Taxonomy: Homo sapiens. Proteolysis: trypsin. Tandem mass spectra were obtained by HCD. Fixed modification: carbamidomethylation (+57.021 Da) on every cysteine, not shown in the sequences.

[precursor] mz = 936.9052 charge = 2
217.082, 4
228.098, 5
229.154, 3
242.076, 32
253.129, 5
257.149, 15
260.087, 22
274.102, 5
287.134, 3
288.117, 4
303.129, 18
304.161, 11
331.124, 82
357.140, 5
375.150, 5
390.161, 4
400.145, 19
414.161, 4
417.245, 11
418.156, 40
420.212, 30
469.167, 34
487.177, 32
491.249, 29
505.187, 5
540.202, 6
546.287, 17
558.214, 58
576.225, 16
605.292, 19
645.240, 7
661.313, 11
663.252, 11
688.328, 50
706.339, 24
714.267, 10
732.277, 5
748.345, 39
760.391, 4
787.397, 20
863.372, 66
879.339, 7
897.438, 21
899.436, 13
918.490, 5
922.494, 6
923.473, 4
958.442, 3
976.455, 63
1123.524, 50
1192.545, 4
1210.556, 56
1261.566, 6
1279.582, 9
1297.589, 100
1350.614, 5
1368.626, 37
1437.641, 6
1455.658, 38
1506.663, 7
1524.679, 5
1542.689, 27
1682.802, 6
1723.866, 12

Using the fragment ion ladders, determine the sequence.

Neutral mass 1871.796 Da (precursor m/z 936.9052, 2+).

y ions in order from the C-terminus, measured from water plus a proton (19.018):
y2 304.161: +285.143 = perhaps E + R, or V + W (order unknown)
y3 417.245: +113.084 = L/I
y4 546.287: +129.042 = E
y5 661.313: +115.026 = D
y6 748.345: +87.032 = S
y7 863.372: +115.027 = D
y8 976.455: +113.083 = L/I
y9 1123.524: +147.069 = F
y10 1210.556: +87.032 = S
y11 1297.589: +87.033 = S
y12 1368.626: +71.037 = A
y13 1455.658: +87.032 = S
y14 1542.689: +87.031 = S
From the final y ion to the whole peptide (MH+): 330.11 = residues not identified by this step

b ladder, read from the N-terminal end, beginning with a proton (1.007):
b2 260.087: +259.080 = perhaps C(+57.02) + V, or M + Q (order unknown)
b3 331.124: +71.037 = A
b4 418.156: +87.032 = S
b5 505.187: +87.031 = S
b6 576.225: +71.038 = A
b7 663.252: +87.027 = S

Result: <259.080>ASSASSFLDSDEL<285.143>, incomplete where a mass is shown. L is written for L/I.

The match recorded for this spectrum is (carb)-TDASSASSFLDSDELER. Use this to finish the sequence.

(carb)-TD weighs 259.080, for the gap of 259.080.
ER weighs 285.144, for the gap of 285.143.
The whole peptide comes to 1871.802 Da, against 1871.796 measured.

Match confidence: 99%
Assigned peaks:
- 242.076: b2-H2O
- 260.087: b2
- 274.102: internal DAS
- 287.134: y2-NH3
- 303.129: a3
- 304.161: y2
- 331.124: b3
- 390.161: a4
- 400.145: b4-H2O
- 417.245: y3
- 418.156: b4
- 487.177: b5-H2O
- 505.187: b5
- 546.287: y4
- 558.214: b6-H2O
- 576.225: b6
- 645.240: b7-H2O
- 661.313: y5
- 663.252: b7
- 732.277: b8-H2O
- 748.345: y6
- 863.372: y7
- 879.339: b9-H2O
- 958.442: y8-H2O
- 976.455: y8
- 1123.524: y9
- 1192.545: y10-H2O
- 1210.556: y10
- 1279.582: y11-H2O
- 1297.589: y11
- 1350.614: y12-H2O
- 1368.626: y12
- 1437.641: y13-H2O
- 1455.658: y13
- 1524.679: y14-H2O
- 1542.689: y14